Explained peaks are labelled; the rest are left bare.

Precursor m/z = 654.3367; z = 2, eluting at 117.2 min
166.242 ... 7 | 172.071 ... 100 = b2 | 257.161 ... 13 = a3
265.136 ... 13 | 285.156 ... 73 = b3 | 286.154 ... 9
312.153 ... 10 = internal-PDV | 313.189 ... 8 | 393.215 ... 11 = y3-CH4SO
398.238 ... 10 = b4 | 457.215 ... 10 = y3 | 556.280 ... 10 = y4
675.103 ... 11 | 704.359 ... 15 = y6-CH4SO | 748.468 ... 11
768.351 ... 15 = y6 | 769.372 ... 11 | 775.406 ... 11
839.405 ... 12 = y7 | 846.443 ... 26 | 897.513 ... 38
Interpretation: [Carbamidomethyl]-GGLLAAPDVYM[Oxidation]K (0.75); else other (0.25)
Neutral mass: 1306.659 Da

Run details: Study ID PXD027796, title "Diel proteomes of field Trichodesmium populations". Hand-picked colonies rinsed in filtered seawater, collected on 0.2 µm filters and flash frozen; SDS protein extraction, tube-gel trypsin digestion; 4 h C18 nanoLC gradient on a Q Exactive HF, MS1 m/z 380-1280, data-dependent acquisition. Experimental condition: organism: Trichodesmium; material: colonies of mixed morphology; setting: open ocean surface, subtropical Atlantic; extract: SDS protein extract, tryptic digest. Enzymatic digestion was performed using trypsin. The instrument in this experiment was Q Exactive HF.